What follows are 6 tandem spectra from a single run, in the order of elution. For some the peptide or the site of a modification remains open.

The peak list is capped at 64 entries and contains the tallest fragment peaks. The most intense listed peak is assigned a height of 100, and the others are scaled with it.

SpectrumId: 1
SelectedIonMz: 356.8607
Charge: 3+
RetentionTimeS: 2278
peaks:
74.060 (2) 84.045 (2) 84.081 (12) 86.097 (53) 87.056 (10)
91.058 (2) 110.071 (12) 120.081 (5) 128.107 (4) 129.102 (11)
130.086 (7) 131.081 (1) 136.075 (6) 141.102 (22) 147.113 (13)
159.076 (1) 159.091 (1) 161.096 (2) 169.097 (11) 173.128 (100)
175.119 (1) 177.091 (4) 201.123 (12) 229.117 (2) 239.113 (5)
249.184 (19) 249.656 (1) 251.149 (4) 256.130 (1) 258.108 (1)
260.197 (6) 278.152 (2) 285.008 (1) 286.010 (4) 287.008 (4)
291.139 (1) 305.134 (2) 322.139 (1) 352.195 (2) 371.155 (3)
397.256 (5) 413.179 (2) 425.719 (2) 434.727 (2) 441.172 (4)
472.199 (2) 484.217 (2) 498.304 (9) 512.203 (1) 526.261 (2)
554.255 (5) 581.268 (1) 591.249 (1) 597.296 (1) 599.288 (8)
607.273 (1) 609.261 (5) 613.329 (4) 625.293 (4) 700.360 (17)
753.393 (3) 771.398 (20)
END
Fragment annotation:
* 74.060 = y1(2+)
* 84.081 = immonium K-NH3
* 86.097 = immonium L/I
* 110.071 = immonium H
* 129.102 = y1-H2O
* 130.086 = y1-NH3
* 131.081 = internal AS-CO
* 141.102 = internal PA-CO
* 147.113 = y1
* 159.076 = internal AS
* 169.097 = internal PA
* 173.128 = a2
* 201.123 = b2
* 239.113 = internal TH
* 249.656 = y4(2+)
* 251.149 = internal HL
* 256.130 = internal PAS
* 260.197 = y2
* 352.195 = internal THL
* 371.155 = internal PASD
* 397.256 = y3
* 425.719 = y8-H2O(2+)
* 434.727 = y8(2+)
* 441.172 = internal SDTH
* 498.304 = y4
* 609.261 = internal PASDTH
* 613.329 = y5
* 700.360 = y6
* 753.393 = y7-H2O
* 771.398 = y7
Call: SLPASDTHLK [0.99]
Molecular formula: C46H77N13O16
Mass error: -0.8 ppm
Neutral mass: 1067.560 Da

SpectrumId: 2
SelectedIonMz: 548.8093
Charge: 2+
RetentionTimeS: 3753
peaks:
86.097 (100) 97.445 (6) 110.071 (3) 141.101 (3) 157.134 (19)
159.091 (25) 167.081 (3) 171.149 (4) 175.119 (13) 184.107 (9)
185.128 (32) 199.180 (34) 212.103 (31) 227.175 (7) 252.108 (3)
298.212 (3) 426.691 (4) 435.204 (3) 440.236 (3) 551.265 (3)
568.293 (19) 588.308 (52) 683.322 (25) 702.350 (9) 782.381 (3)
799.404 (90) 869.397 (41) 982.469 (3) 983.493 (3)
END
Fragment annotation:
* 86.097 = immonium L/I
* 157.134 = a2
* 175.119 = y1
* 184.107 = internal PN-CO
* 185.128 = b2
* 199.180 = internal LI-CO
* 212.103 = internal PN
* 227.175 = internal LI
* 298.212 = b3
* 588.308 = y5
* 702.350 = y6
* 782.381 = y7-NH3
* 799.404 = y7
Call: ALIPNPSTQR [0.99]
Molecular formula: C47H81N15O15
Mass error: +0.4 ppm
Neutral mass: 1095.604 Da

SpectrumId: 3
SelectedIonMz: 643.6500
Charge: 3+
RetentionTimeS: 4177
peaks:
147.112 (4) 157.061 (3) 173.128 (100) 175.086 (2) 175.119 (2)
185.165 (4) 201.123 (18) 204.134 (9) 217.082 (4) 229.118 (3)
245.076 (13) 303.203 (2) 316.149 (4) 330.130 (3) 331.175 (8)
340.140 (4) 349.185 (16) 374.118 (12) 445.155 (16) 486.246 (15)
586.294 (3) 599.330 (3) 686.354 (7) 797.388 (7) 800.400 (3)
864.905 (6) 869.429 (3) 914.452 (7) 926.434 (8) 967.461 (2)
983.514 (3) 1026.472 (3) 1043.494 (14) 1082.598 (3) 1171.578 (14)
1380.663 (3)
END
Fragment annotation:
* 147.112 = y1
* 173.128 = a2
* 201.123 = b2
* 217.082 = internal DE-CO
* 229.118 = internal LD
* 245.076 = internal DE
* 316.149 = b3
* 330.130 = internal EEA
* 331.175 = y2-H2O
* 340.140 = internal HW[Oxidation]
* 349.185 = y2
* 374.118 = internal DEE
* 445.155 = internal DEEA
* 486.246 = y3
* 586.294 = y9(2+)
* 599.330 = y4
* 686.354 = y5
* 800.400 = y6
* 864.905 = y14(2+)
* 869.429 = b8-NH3
* 914.452 = y7
* 1026.472 = y8-NH3
* 1043.494 = y8
* 1171.578 = y9
Call: SLDEEAIKENNSIHW[Oxidation]K [0.90]
Molecular formula: C83H129N23O30
Mass error: +0.3 ppm
Neutral mass: 1927.928 Da

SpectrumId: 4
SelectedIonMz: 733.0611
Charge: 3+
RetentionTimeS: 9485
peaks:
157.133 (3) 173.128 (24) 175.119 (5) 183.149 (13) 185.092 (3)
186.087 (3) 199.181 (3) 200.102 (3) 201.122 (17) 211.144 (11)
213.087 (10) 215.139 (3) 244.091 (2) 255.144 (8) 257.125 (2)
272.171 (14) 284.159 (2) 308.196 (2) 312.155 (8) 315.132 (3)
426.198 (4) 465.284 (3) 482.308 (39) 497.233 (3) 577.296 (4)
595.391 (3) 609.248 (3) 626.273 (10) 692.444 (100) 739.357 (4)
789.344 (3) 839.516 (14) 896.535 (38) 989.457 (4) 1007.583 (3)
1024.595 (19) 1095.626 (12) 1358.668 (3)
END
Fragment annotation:
* 173.128 = a2
* 175.119 = y1
* 183.149 = internal PL-CO
* 185.092 = internal PD-CO
* 186.087 = internal NA
* 200.102 = internal AQ
* 201.122 = b2
* 211.144 = internal PL
* 213.087 = internal PD
* 255.144 = y2-NH3
* 257.125 = internal AQG
* 272.171 = y2
* 308.196 = internal PLP
* 312.155 = internal PDV
* 315.132 = internal NAE
* 426.198 = internal PDVN
* 465.284 = y4-NH3
* 482.308 = y4
* 497.233 = internal PDVNA
* 595.391 = y5
* 626.273 = internal PDVNAE
* 692.444 = y6
* 839.516 = y7
* 896.535 = y8
* 989.457 = b9
* 1024.595 = y9
* 1095.626 = y10
* 1358.668 = b13
Call: SLYPDVNAELAQGFPLPLPR [0.99]
Molecular formula: C102H157N25O29
Mass error: +1.6 ppm
Neutral mass: 2196.161 Da

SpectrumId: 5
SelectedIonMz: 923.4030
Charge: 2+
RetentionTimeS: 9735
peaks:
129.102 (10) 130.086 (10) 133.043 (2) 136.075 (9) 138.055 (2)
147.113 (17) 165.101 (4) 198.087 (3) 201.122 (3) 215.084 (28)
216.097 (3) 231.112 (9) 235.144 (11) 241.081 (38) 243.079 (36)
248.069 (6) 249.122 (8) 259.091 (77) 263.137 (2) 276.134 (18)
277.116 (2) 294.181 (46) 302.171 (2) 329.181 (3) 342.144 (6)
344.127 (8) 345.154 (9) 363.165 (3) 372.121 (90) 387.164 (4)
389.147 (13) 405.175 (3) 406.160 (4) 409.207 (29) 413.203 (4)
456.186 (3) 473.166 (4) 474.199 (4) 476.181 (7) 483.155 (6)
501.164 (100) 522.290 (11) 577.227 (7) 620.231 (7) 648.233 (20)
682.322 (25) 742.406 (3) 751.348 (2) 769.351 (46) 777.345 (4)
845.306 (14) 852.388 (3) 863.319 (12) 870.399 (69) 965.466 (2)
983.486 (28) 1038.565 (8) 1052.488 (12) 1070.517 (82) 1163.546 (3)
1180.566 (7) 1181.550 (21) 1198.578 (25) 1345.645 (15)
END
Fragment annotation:
* 129.102 = y1-H2O
* 130.086 = y1-NH3
* 133.043 = immonium C(cam)
* 147.113 = y1
* 198.087 = internal QS-H2O
* 201.122 = internal SL
* 215.084 = a2
* 216.097 = internal QS
* 241.081 = internal EE-H2O
* 243.079 = b2
* 248.069 = internal SC[Carbamidomethyl]
* 249.122 = internal EF-CO
* 259.091 = internal EE
* 276.134 = internal FQ
* 277.116 = internal EF
* 294.181 = y2
* 302.171 = internal SLT
* 329.181 = internal QSL
* 344.127 = a3
* 345.154 = internal FQS-H2O
* 363.165 = internal FQS
* 372.121 = b3
* 387.164 = internal EFQ-H2O
* 389.147 = internal C[Carbamidomethyl]LD
* 405.175 = internal EFQ
* 406.160 = internal EEF
* 409.207 = y3
* 473.166 = a4
* 476.181 = internal SC[Carbamidomethyl]LD
* 483.155 = b4-H2O
* 501.164 = b4
* 522.290 = y4
* 648.233 = b5
* 682.322 = y5
* 751.348 = y6-H2O
* 769.351 = y6
* 845.306 = b7-H2O
* 852.388 = y7-H2O
* 863.319 = b7
* 870.399 = y7
* 965.466 = y8-H2O
* 983.486 = y8
* 1070.517 = y9
* 1180.566 = y10-H2O
* 1181.550 = y10-NH3
* 1198.578 = y10
* 1345.645 = y11
Call: C[Pyro-carbamidomethyl]VEEFQSLTSC[Carbamidomethyl]LDFK [0.75]
Neutral mass: 1844.791 Da

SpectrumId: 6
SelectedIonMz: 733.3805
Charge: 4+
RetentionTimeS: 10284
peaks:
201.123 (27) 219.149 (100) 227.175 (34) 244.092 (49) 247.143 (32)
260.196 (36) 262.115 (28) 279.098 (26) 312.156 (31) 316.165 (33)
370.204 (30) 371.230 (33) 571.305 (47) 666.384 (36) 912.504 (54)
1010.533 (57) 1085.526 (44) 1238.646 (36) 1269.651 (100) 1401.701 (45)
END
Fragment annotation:
* 227.175 = b2
* 244.092 = internal QD
* 260.196 = y2
* 279.098 = internal YD
* 371.230 = y3-H2O
* 571.305 = b5
* 666.384 = b6-H2O
* 912.504 = b8
* 1010.533 = y8
* 1238.646 = y10
* 1269.651 = b11-H2O
* 1401.701 = y11
Call: IIQDTILDLFN[Deamidated]ELYDIENQHIELK [0.85]
Molecular formula: C133H208N30O44
Mass error: -1.1 ppm
From protein: Osmiophilic body protein G377 (PBANKA_1463000, A0A509B231)
Position in protein: 1110-1133
Neutral mass: 2929.493 Da

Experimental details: The digesting enzyme was trypsin. Instrument used: Q Exactive Plus.